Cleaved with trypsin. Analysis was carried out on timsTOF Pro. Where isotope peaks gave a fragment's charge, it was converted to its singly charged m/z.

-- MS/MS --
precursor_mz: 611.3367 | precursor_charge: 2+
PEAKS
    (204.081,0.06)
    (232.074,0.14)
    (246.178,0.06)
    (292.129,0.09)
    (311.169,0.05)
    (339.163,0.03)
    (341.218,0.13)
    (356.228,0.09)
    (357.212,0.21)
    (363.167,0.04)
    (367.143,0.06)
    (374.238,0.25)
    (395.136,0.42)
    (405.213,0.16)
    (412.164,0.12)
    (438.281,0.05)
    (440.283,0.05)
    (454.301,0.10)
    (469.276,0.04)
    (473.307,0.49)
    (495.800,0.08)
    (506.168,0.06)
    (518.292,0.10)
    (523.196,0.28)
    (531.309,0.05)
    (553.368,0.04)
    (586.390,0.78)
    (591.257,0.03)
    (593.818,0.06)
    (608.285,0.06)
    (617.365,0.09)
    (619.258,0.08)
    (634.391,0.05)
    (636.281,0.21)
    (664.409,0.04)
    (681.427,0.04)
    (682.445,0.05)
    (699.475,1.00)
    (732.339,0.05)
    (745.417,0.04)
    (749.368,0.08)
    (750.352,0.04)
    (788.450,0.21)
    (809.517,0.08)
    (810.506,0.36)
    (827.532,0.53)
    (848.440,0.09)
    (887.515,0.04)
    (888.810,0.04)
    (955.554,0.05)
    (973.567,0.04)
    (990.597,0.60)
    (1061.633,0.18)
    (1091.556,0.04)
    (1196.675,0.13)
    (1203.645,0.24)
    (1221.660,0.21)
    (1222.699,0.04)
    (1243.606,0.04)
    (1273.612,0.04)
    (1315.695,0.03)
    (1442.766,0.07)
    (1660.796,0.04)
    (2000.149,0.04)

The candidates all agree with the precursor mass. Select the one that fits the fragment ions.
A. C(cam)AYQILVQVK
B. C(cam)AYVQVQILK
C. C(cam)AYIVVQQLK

Select A (C(cam)AYQILVQVK).

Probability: 99%
Interpreted peaks:
- a2, 204.081
- b2, 232.074
- y2, 246.178
- int(YQ), 292.129
- int(LVQ), 341.218
- y3-18, 356.228
- y3-17, 357.212
- int(AYQ), 363.167
- a3, 367.143
- y3, 374.238
- b3, 395.136
- int(YQI), 405.213
- int(LVQV), 440.283
- int(QILV), 454.301
- y4, 473.307
- y8(2+), 495.800
- b4-17, 506.168
- b4, 523.196
- y5, 586.390
- a5, 608.285
- b5-17, 619.258
- b5, 636.281
- y6-17, 682.445
- y6, 699.475
- b6-17, 732.339
- b6, 749.368
- y7-17, 810.506
- y7, 827.532
- y8-17, 973.567
- y8, 990.597
- y9, 1061.633
- precursor, 1221.660